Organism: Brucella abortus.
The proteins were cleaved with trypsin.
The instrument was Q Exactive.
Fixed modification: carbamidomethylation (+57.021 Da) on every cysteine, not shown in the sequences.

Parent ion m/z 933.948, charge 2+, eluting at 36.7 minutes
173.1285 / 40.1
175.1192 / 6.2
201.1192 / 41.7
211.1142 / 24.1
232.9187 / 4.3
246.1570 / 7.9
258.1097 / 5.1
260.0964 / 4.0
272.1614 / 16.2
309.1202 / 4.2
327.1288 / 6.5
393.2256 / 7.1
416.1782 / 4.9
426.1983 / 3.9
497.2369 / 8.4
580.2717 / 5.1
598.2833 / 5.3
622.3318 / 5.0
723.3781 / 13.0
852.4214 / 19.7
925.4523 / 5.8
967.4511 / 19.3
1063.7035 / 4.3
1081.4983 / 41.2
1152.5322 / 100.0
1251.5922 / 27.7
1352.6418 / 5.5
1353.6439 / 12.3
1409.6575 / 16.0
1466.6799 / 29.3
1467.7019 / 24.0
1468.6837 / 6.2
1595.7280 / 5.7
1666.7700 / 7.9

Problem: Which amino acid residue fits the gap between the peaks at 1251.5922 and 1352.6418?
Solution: Spacing 101.0496 -> threonine (T), residue mass 101.0477.

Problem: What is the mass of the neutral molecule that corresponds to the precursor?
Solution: 1865.881 Da, from (m/z − 1.00728) × 2.

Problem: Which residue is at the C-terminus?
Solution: It is arginine (R).

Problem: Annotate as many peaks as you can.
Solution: 175.1192 -> y1, 246.1570 -> y2, 393.2256 -> y3, 622.3318 -> y5, 723.3781 -> y6, 852.4214 -> y7, 967.4511 -> y8, 1081.4983 -> y9, 1152.5322 -> y10, 1251.5922 -> y11, 1352.6418 -> y12, 1409.6575 -> y13, 1466.6799 -> y14, 1595.7280 -> y15, 1666.7700 -> y16, 272.1614 -> b3, 497.2369 -> b6-18, 598.2833 -> b7-18, 173.1285 -> a2, 258.1097 -> AEG internal

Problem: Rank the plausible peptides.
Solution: TVAEGGTVANDETTQFAR (99%)

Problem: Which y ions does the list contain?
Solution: y1, y2, y3, y5, y6, y7, y8, y9, y10, y11, y12, y13, y14, y15 and y16.